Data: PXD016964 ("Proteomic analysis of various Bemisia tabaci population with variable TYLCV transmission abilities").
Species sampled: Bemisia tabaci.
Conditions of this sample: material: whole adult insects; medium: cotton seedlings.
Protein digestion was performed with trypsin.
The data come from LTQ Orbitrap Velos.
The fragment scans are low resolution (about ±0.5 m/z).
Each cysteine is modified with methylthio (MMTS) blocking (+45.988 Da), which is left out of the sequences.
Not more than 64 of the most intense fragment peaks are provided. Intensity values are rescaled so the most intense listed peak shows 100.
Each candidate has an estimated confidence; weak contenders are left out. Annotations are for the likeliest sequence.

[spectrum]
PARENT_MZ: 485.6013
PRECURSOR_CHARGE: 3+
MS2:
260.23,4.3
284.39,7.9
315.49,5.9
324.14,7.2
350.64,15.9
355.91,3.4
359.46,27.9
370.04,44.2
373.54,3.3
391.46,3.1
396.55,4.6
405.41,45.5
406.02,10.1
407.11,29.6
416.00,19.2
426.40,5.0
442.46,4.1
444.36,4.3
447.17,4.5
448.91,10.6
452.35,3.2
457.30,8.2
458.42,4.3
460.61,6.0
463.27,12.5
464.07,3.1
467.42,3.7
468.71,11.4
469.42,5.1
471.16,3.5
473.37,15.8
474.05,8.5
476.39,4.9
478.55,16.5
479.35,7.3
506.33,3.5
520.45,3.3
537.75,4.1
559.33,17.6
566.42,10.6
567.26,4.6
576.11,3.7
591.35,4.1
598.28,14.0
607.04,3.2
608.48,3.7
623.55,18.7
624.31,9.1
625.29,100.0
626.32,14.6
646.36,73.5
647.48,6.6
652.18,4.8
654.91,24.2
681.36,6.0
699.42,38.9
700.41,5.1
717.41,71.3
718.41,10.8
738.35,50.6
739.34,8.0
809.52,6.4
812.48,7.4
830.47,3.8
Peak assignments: 260.23 is y_2 +IK; 444.36 is y_4 +AL; 559.33 is y_5 +D; 646.36 is y_6 +S; 717.41 is y_7 +A; 359.46 is y_7^2+; 830.47 is y_8 +L; 416.00 is y_8^2+; 407.11 is b_3 +KYD; 625.29 is b_5 +AF; 738.35 is b_6 +L; 370.04 is b_6^2+; 809.52 is b_7 +A; 405.41 is b_7^2+; 448.91 is b_8^2+ +S; 506.33 is b_9^2+ +D; 598.28 is b_11^2+ +AL; 654.91 is b_12^2+ or y_12-18^2+; 626.32 is b_5 isotope; 647.48 is y_6 isotope; 718.41 is y_7 isotope; 739.34 is b_6 isotope
Leading candidate: KYDAFLASDALIK, 99%
Elemental formula: C68H107N15O20 | Mass error: +0.3 ppm | Matched intensity: 65% | Bonds covered: 7 of 12 | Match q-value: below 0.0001 | Order not shown by the fragments: K1-D3, A4-F5, A10-L11, I12-K13